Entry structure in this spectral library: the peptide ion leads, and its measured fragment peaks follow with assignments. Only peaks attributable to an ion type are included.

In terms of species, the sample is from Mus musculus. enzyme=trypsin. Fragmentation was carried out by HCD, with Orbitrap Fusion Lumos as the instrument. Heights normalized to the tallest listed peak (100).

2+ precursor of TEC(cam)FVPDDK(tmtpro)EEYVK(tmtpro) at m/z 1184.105
m/z:120.08; i:6; ion:F immonium
m/z:203.10; i:12; ion:a(2)
m/z:231.10; i:46; ion:b(2)
m/z:247.14; i:4; ion:int FV
m/z:272.07; i:6; ion:int EC(cam)-H2O
m/z:280.11; i:42; ion:int C(cam)F-CO
m/z:290.08; i:7; ion:int EC(cam)
m/z:305.22; i:19; ion:whole tag
m/z:308.11; i:41; ion:int C(cam)F
m/z:363.13; i:6; ion:a(3)
m/z:373.12; i:8; ion:b(3)-H2O
m/z:391.13; i:100; ion:b(3)
m/z:407.17; i:17; ion:int C(cam)FV
m/z:419.14; i:5; ion:int EC(cam)F-H2O
m/z:437.15; i:5; ion:int EC(cam)F
m/z:451.32; i:75; ion:y(1)
m/z:510.20; i:18; ion:a(4)
m/z:520.19; i:9; ion:b(4)-H2O
m/z:538.20; i:21; ion:b(4)
m/z:550.39; i:28; ion:y(2)
m/z:562.35; i:4; ion:int K(tmtpro)E
m/z:619.26; i:6; ion:b(5)-H2O
m/z:677.38; i:4; ion:int DK(tmtpro)E
m/z:713.45; i:30; ion:y(3)
m/z:759.94; i:30; ion:y(7)++
m/z:760.42; i:11; ion:int PDDK(tmtpro)
m/z:806.42; i:5; ion:int DK(tmtpro)EE
m/z:842.49; i:24; ion:y(4)
m/z:854.46; i:7; ion:int K(tmtpro)EEY
m/z:865.98; i:68; ion:y(9)++
m/z:889.46; i:23; ion:int PDDK(tmtpro)E
m/z:915.51; i:6; ion:y(10)++
m/z:953.53; i:8; ion:y(5)-H2O
m/z:971.54; i:12; ion:y(5)
m/z:1018.50; i:26; ion:int PDDK(tmtpro)EE
m/z:1403.84; i:6; ion:y(6)
m/z:1633.89; i:6; ion:y(8)
m/z:1654.76; i:6; ion:b(11)
m/z:1712.95; i:6; ion:y(9)-H2O
m/z:1730.94; i:29; ion:y(9)
Estimated probability: 0.99